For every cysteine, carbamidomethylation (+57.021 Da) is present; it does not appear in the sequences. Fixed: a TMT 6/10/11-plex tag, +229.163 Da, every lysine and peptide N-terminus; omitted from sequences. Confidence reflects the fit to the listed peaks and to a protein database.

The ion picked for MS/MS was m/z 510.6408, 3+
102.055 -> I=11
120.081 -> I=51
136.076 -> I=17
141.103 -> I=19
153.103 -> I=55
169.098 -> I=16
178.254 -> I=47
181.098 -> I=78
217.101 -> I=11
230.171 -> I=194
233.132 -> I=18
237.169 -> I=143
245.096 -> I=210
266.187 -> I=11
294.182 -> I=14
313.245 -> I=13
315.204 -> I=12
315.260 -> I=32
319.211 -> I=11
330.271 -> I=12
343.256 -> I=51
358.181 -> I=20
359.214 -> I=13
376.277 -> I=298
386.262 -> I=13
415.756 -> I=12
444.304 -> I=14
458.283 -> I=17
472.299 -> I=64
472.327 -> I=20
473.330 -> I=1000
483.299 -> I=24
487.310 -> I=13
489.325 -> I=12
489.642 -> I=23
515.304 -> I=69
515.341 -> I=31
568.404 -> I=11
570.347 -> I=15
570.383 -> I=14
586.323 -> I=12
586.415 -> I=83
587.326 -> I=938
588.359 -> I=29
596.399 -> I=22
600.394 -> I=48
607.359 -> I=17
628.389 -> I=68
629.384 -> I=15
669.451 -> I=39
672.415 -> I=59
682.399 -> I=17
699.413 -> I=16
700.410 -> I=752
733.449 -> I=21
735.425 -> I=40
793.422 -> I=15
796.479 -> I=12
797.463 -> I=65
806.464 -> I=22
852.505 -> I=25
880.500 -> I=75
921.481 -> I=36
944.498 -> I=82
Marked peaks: {"y1": 376.277, "y2": 473.330, "y2²⁺": 237.169, "y3": 586.415, "y4": 733.449, "y5²⁺": 415.756, "y6³⁺": 315.204, "b1": 343.256, "b2": 472.299, "b3": 587.326, "b4": 700.410, "b5": 797.463, "b6": 944.498, "y3-H2O": 568.404, "y4-CH4SO": 669.451, "b4-H2O": 682.399, "b6-CH4SO": 880.500, "a1": 315.260, "a2": 444.304, "a4": 672.415, "internal PM(ox)-CO": 217.101, "internal PM(ox)": 245.096, "internal LPM(ox)": 358.181, "imm E": 102.055, "tag ion": 230.171}
Candidates, best first:
1. LEDLPM(ox)LPK, 99%
PTMs: oxidation on M6
Elemental formula: C64[13C]8H122N12[15N]2O19S
Calculated mass: 1528.8940 Da
Share of listed intensity explained: 81%
Bonds covered: 8 of 8
Protein: DNA topoisomerase 3 (topB, B8FZ29)
Taxon: Desulfitobacterium hafniense
Observed mass: 1528.901 Da
Residues the ladder does not order: none

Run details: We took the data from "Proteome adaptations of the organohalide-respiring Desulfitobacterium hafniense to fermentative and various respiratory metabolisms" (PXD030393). The sample comes from Desulfitobacterium hafniense DCB-2. The sample: strain: DCB-2; material: cells; extract: OFF-Gel peptide fraction; fraction: 01. Protease: trypsin. Which instrument and fragmentation? Orbitrap Fusion Lumos and HCD.